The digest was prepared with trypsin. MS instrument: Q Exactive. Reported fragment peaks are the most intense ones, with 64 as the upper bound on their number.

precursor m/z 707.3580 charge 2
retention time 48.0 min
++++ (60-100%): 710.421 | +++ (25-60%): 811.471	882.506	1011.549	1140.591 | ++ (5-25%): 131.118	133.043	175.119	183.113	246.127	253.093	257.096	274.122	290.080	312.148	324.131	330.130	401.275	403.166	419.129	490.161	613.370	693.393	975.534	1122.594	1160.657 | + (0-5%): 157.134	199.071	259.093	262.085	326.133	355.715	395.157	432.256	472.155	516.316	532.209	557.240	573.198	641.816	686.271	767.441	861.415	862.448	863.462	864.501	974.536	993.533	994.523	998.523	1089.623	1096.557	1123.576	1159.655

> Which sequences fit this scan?
LC[Carbamidomethyl]EEATPPDLLR - 99%

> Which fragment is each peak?
133.043,immonium C(cam)
175.119,y1
246.127,a2
259.093,EE internal
262.085,C[Carbamidomethyl]E-CO internal
274.122,b2
290.080,C[Carbamidomethyl]E internal
330.130,EEA internal
355.715,y6^2+
403.166,b3
490.161,C[Carbamidomethyl]EEA internal
516.316,y4
532.209,b4
613.370,y5
641.816,y11-H2O^2+
693.393,y6-NH3
710.421,y6
811.471,y7
864.501,y8-H2O
882.506,y8
993.533,y9-H2O
994.523,y9-NH3
1011.549,y9
1123.576,y10-NH3
1140.591,y10

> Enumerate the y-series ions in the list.
y1, y4, y5, y6, y7, y8, y9 and y10.

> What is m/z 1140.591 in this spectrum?
The signal at m/z 1140.591 is annotated y10: the last 10 residues (EEATPPDLLR), charge 1+.

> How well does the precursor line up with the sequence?
Using the theoretical m/z of 707.3558, one obtains an error of +3.2 ppm.

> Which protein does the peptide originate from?
Threonine--tRNA ligase (thrS, Q57D65), residues 642 to 653.